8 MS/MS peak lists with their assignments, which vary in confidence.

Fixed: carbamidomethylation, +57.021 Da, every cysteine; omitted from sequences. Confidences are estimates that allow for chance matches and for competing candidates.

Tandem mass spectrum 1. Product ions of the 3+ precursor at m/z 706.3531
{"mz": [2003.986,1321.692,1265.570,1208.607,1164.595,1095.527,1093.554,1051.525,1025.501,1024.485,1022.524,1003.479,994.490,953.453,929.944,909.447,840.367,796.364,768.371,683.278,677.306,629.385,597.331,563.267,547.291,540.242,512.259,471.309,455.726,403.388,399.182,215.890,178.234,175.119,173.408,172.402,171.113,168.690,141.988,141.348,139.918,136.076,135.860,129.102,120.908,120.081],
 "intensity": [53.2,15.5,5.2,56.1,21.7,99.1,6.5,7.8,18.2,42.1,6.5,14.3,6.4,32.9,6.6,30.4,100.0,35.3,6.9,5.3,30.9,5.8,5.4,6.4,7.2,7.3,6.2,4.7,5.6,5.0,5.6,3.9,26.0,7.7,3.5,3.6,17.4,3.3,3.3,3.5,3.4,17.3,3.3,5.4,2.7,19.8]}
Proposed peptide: IGAQSSN(deam)HLIAAIYNEQMR [0.75]; or IGAQ(deam)SSNHLIAAIYNEQMR [0.20]
Precursor neutral mass: 2116.037 Da
Annotated peaks, taking the likeliest candidate: 175.119 y(1) | 563.267 y(4) | 677.306 y(5) | 840.367 y(6) | 953.453 y(7) | 1024.485 y(8) | 1095.527 y(9) | 1208.607 y(10) | 1321.692 y(11) | 2003.986 y(18) | 171.113 b(2) | 796.364 b(8) | 909.447 b(9) | 1022.524 b(10) | 1093.554 b(11) | 547.291 b(11)²⁺ | 1164.595 b(12) | 929.944 y(16)-NH3²⁺ | 136.076 imm Y

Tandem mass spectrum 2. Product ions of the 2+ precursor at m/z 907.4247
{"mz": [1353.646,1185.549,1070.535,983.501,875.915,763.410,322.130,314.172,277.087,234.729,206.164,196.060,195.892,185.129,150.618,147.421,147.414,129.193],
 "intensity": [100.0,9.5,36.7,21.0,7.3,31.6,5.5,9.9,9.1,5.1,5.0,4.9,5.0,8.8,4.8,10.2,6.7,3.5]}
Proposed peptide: LAEM(ox)PADSGYP(ox)AYLGAR [0.35]
Precursor neutral mass: 1812.835 Da
Annotated peaks: 763.410 y(7) | 983.501 y(9) | 1070.535 y(10) | 1185.549 y(11) | 1353.646 y(13) | 185.129 b(2) | 314.172 b(3) | 277.087 internal-EM(ox)

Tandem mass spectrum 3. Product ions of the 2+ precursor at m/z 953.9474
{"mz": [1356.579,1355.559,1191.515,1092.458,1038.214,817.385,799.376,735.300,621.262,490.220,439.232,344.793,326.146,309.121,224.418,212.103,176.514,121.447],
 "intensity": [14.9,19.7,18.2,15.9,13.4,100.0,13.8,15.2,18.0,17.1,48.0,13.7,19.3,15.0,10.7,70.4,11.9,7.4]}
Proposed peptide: NPNLIYVCDPVMGDNGK at M+1 [0.99]
Chemical formula: C81H128N22O27S2; Calculated mass: 1904.8761 Da; Intensity explained: 76%; Precursor neutral mass: 1905.880 Da (M+1 peak)
Annotated peaks: 490.220 y(5) | 621.262 y(6) | 817.385 y(8) | 1092.458 y(10) | 1191.515 y(11) | 212.103 b(2) | 326.146 b(3) | 439.232 b(4) | 799.376 y(8)-H2O | 309.121 b(3)-NH3

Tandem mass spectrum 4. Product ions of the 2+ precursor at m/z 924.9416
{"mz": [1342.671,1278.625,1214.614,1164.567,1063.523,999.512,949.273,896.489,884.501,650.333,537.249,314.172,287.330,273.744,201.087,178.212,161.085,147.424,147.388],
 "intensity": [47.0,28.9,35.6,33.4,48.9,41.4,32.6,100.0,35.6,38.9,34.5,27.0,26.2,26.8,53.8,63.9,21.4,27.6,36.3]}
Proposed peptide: EALEGANTN(deam)AQVLNTM(ox)R [0.75]; or EALEGANTNAQ(deam)VLNTM(ox)R [0.10]
Precursor neutral mass: 1847.869 Da
Annotated peaks, taking the likeliest candidate: 537.249 y(4) | 650.333 y(5) | 1063.523 y(9) | 1164.567 y(10) | 1278.625 y(11) | 201.087 b(2) | 314.172 b(3) | 884.501 y(8)-CH4SO | 1214.614 y(11)-CH4SO | 1342.671 y(13)-CH4SO

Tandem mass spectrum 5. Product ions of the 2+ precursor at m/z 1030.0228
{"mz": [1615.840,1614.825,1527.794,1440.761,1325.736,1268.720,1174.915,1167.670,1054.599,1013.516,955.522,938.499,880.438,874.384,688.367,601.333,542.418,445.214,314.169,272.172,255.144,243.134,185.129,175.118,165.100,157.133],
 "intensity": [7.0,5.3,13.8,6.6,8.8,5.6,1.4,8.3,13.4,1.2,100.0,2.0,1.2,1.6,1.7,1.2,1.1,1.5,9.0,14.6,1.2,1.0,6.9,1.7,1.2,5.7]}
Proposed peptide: ALEMSSN(deam)GTLVPGLSTVEPR [0.99]
Chemical formula: C87H147N23O32S; Calculated mass: 2058.0303 Da; Intensity explained: 97%; Precursor neutral mass: 2058.031 Da
Annotated peaks: 175.118 y(1) | 272.172 y(2) | 601.333 y(5) | 688.367 y(6) | 955.522 y(9) | 1054.599 y(10) | 1167.670 y(11) | 1268.720 y(12) | 1325.736 y(13) | 1440.761 y(14) | 1527.794 y(15) | 1614.825 y(16) | 185.129 b(2) | 314.169 b(3) | 445.214 b(4) | 255.144 y(2)-NH3 | 938.499 y(9)-NH3 | 157.133 a(2) | 243.134 internal-LE | 1615.840 y(16) isotope

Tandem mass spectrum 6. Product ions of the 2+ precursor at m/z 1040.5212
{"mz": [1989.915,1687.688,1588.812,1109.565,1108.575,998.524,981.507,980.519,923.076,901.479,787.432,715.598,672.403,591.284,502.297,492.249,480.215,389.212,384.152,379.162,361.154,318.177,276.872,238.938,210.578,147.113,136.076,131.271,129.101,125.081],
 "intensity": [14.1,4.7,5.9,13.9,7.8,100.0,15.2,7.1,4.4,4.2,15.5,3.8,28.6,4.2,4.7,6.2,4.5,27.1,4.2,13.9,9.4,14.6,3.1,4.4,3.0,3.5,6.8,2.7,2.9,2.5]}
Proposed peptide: YSQLFDSLQPNN(deam)GLIAGNK [0.98]
Chemical formula: C92H142N24O31; Calculated mass: 2079.0273 Da; Intensity explained: 81%; Precursor neutral mass: 2079.028 Da
Annotated peaks: 147.113 y(1) | 318.177 y(3) | 389.212 y(4) | 502.297 y(5) | 672.403 y(7) | 787.432 y(8) | 901.479 y(9) | 998.524 y(10) | 1588.812 y(15) | 379.162 b(3) | 492.249 b(4) | 129.101 y(1)-H2O | 981.507 y(10)-NH3 | 1109.565 y(11)-NH3 | 361.154 b(3)-H2O | 384.152 internal-PNN(deam)G | 136.076 imm Y

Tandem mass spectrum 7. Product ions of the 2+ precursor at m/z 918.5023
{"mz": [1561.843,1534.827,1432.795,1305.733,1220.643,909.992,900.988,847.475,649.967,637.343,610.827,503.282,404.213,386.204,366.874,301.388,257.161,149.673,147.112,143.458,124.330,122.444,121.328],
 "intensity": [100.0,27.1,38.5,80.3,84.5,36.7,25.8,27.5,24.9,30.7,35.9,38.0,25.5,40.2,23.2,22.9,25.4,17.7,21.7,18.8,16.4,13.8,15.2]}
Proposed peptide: VN(-nh3)GQRVPIASNTIVEQK [0.30]; or VNGQ(-nh3)RVPIASNTIVEQK [0.05]
Precursor neutral mass: 1834.990 Da
Annotated peaks, taking the likeliest candidate: 147.112 y(1) | 404.213 y(3) | 503.282 y(4) | 637.343 b(6) | 847.475 b(8) | 1220.643 b(12) | 610.827 b(12)²⁺ | 1432.795 b(14) | 1561.843 b(15) | 257.161 y(2)-H2O | 386.204 y(3)-H2O | 909.992 parent-NH3²⁺

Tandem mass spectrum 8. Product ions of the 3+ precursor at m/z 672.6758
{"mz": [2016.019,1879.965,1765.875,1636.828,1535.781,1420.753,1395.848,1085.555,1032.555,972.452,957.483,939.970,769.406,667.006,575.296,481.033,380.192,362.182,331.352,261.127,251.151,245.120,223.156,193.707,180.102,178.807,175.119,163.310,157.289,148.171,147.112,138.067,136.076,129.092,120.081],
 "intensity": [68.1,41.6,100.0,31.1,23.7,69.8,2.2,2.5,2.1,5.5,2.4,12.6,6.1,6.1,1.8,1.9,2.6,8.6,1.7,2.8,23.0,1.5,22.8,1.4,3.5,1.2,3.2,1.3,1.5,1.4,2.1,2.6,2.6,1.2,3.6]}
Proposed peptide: HLETN(deam)GLAMFPRPVYNR [0.45]; or HLETNGLAMFPRPVYN(deam)R [0.15]
Precursor neutral mass: 2015.006 Da
Annotated peaks, taking the likeliest candidate: 175.119 y(1) | 1420.753 y(12) | 1535.781 y(13) | 1636.828 y(14) | 1765.875 y(15) | 251.151 b(2) | 380.192 b(3) | 362.182 b(3)-H2O | 223.156 a(2) | 667.006 parent-NH3³⁺ | 2016.019 parent | 120.081 imm F | 136.076 imm Y

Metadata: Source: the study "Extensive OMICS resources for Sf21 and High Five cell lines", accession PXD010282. Species listed for the study: Spodoptera frugiperda and Trichoplusia ni. The protease here was trypsin. The peak lists were processed by MaxQuant, which moves fragments of known charge to their 1+ m/z.